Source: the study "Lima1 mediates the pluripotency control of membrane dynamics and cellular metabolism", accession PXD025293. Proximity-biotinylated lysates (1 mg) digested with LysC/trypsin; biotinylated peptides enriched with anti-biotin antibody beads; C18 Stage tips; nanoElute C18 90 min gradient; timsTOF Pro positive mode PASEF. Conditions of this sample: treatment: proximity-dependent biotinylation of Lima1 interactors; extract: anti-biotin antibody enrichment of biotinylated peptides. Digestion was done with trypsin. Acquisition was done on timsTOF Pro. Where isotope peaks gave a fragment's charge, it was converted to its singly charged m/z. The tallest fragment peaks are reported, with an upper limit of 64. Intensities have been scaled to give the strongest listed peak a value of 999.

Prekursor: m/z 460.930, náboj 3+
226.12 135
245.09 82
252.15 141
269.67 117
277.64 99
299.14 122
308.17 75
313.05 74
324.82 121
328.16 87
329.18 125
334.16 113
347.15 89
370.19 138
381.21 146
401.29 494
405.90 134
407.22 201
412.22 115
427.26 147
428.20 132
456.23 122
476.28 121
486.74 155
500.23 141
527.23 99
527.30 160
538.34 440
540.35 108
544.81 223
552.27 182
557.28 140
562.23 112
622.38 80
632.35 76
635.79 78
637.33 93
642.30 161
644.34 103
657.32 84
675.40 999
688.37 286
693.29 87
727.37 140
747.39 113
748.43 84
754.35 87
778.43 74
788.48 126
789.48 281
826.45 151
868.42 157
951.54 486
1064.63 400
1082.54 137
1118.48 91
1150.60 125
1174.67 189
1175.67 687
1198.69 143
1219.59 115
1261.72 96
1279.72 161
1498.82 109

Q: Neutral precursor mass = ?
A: Result 1379.768 Da; calc: (m/z − 1.00728) × 3.

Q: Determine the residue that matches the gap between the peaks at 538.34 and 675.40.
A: The match is histidine (H): gap 137.06, residue mass 137.06.

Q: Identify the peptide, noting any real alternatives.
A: TSQIYLHHILR
Probability: 0.99
Close rivals: -

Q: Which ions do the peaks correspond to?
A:
401.29: y3
538.34: y4
269.67: y4++
675.40: y5
788.48: y6
951.54: y7
476.28: y7++
1064.63: y8
1279.72: y10
1175.67: y9-NH3
1261.72: y10-H2O
412.22: b4-H2O
329.18: internal SQI
527.30: internal IYLH

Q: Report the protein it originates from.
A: Guanine nucleotide exchange factor subunit RIC1 (Ric1, Q69ZJ7), residues 822 to 832.

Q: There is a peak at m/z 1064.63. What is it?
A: Ion y8 is the peak at m/z 1064.63: the last 8 residues (IYLHHILR), charge 1+.

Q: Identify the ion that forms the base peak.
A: Peak m/z 675.40 -> y5: the last 5 residues (HHILR), charge 1+.